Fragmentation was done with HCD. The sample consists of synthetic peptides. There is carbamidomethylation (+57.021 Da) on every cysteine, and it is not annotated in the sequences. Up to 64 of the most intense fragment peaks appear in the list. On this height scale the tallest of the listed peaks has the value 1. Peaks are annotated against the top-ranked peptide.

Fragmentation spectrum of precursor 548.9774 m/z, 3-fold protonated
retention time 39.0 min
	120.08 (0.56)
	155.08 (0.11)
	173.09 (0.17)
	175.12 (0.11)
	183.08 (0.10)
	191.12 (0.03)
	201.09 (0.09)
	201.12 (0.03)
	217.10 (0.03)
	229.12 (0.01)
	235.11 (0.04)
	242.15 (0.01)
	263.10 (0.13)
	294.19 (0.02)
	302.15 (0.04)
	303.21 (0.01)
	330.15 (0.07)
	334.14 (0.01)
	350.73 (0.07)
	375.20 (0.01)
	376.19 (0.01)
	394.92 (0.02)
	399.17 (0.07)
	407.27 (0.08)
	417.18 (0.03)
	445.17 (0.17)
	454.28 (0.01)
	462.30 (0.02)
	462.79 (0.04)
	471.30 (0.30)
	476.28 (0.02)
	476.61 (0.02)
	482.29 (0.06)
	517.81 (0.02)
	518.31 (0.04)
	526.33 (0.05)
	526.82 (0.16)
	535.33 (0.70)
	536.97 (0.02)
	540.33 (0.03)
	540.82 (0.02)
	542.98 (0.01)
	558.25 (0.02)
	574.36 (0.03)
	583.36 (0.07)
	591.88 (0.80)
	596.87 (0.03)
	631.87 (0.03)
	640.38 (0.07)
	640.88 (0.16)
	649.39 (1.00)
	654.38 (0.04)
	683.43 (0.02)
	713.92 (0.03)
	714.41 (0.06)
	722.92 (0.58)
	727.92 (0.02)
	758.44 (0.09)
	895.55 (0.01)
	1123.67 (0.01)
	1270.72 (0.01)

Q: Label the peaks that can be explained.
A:
mz,ion
649.39,y10²⁺
591.88,y9²⁺
535.33,y8²⁺
722.92,y11²⁺
120.08,imm F
471.30,y7²⁺
445.17,b4-H2O
173.09,a2
640.88,y10-NH3²⁺
526.82,y8-NH3²⁺
263.10,internal FD
175.12,y1
183.08,b2-H2O
201.09,b2
758.44,y12²⁺
407.27,y6²⁺
330.15,b3-H2O
640.38,y10-H2O²⁺
583.36,y9-NH3²⁺
350.73,y5²⁺
482.29,y11³⁺
714.41,y11-NH3²⁺
462.79,y7-NH3²⁺
235.11,internal FD-CO
201.12,internal DL-CO
713.92,y11-H2O²⁺
683.43,y5-NH3
294.19,y4²⁺
558.25,b5-H2O
242.15,internal LQ
303.21,y2
542.98,prec-H2O³⁺
334.14,internal AFD
376.19,internal FDL
229.12,internal DL

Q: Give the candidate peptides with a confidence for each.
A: EAFDLQQILQRKR
ID confidence: confident